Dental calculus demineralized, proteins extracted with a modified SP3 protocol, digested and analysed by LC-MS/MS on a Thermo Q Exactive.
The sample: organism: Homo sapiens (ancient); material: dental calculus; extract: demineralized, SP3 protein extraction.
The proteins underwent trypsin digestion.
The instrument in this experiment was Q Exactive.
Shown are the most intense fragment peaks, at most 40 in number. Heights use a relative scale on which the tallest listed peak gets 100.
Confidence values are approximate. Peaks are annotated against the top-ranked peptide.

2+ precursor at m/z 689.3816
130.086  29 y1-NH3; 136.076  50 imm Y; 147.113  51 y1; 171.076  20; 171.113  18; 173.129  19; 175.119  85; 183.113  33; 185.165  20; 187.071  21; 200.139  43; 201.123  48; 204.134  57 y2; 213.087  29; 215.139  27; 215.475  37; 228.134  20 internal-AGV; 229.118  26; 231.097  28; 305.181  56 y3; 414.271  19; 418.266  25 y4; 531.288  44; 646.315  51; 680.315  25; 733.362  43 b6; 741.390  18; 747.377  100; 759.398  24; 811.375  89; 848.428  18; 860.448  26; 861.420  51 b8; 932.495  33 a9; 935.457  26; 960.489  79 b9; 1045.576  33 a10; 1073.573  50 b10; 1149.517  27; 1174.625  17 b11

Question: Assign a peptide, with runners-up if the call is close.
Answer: LRNAYDAGVLTGK, 98%